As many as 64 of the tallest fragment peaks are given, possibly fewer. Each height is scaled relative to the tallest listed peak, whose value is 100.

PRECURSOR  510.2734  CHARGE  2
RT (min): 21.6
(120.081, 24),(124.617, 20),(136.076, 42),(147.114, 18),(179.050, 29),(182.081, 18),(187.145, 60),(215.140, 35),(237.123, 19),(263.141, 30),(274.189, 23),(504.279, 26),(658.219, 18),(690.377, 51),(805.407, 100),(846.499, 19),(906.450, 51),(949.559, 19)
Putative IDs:
* LTDSVTEVR: confident, 99%
Modified residues: none
Elemental formula: C42H74N12O17
Cleavages seen: 5 of 8
Species: Homo sapiens
Observed mass: 1018.532 Da
Specificity: one end was not made by the enzyme
Order not shown by the fragments: S4-V5, T6-E7, V8-R9
Interpreted peaks: 274.189 is y2, 504.279 is y4, 690.377 is y6, 805.407 is y7, 906.450 is y8, 215.140 is b2, 187.145 is a2

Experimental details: Source species: Homo sapiens. The digestion used trypsin. Mass spectrometer Orbitrap Exploris 480, fragmentation HCD.